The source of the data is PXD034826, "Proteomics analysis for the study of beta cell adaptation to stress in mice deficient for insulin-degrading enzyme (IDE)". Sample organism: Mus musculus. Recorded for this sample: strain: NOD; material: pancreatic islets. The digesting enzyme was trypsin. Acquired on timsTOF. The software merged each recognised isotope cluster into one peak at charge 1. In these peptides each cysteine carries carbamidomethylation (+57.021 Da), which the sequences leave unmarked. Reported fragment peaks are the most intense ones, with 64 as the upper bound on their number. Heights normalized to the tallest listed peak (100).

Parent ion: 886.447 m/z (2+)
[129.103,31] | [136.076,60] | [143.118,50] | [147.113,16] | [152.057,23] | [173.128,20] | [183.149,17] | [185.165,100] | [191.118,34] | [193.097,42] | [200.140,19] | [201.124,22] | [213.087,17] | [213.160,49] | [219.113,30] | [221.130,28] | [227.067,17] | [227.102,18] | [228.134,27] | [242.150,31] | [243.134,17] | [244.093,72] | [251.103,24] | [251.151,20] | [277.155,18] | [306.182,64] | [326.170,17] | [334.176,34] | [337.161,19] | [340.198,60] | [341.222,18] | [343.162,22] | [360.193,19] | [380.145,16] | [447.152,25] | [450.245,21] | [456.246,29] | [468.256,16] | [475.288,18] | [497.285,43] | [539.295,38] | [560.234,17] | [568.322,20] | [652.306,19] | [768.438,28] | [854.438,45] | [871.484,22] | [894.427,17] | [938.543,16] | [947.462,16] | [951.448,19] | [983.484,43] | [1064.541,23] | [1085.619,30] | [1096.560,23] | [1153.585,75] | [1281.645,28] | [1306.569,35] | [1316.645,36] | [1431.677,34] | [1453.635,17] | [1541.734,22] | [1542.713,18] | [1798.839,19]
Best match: LVQDYGLESEVAQHLA (high)
Modifications: none
Formula: C78H122N20O27
Matched intensity: 40%
Bonds covered: 10 of 15
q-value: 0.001
From protein: Glycerol-3-phosphate dehydrogenase, mitochondrial (Gpd2, Q64521)
Position in protein: 483-498
Measured neutral mass: 1770.879 Da
Stretches of unproven order: L1-V2, S9-V11, H14-A16
Ions assigned: y3 340.20, y4 468.26, y5 539.30, y8 854.44, y9 983.48, y10 1096.56, y11 1153.59, y12 1316.65, y13 1431.68, b2 213.16, b3 341.22, b4 456.25, y4-H2O 450.25, y14-H2O 1541.73, y14-NH3 1542.71, a2 185.17, internal YGL 334.18, internal AQH 337.16, internal VQD 343.16, imm(Y) 136.08